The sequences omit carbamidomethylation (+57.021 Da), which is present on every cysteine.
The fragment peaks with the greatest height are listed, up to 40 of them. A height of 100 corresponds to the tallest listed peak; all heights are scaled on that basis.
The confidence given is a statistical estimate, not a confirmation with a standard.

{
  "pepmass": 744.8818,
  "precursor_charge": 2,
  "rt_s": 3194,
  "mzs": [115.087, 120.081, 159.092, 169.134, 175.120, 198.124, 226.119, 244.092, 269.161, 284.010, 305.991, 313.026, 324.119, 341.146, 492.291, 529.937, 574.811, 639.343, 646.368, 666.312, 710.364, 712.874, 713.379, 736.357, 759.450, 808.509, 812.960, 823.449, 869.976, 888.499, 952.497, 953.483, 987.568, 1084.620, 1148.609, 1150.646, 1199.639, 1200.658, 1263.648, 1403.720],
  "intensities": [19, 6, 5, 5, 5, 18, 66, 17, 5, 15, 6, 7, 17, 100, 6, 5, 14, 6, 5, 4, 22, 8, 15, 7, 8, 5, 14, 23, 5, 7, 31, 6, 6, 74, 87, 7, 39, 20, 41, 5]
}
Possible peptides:
1) PQDPVELAM(ox)FGLR [99%]
Mods: oxidation on M9
Molecular formula: C66H105N17O20S
Error: +3.2 ppm
Intensity explained: 79%
Bond coverage: 7 of 12
Source protein: Evolutionarily conserved signaling intermediate in Toll pathway, mitochondrial (ECSIT, Q9BQ95)
Organism: Homo sapiens
Neutral mass: 1487.749 Da
Order not shown by the fragments: P1-Q2, P4-V5, A8-M9, F10-L12
Peak assignments:
immonium F 120.081
y1 175.120
a2 198.124
b2 226.119
QD internal 244.092
b3-NH3 324.119
b3 341.146
y4 492.291
y10^2+ 574.811
y6-CH4SO 646.368
b6 666.312
y6 710.364
prec-NH3^2+ 736.357
y7-CH4SO 759.450
y7 823.449
y8-CH4SO 888.499
y8 952.497
y9-CH4SO 987.568
y10-CH4SO 1084.620
y10 1148.609
y11-CH4SO 1199.639
y11 1263.648

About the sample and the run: This sample is of Homo sapiens origin. Precursors were fragmented using HCD.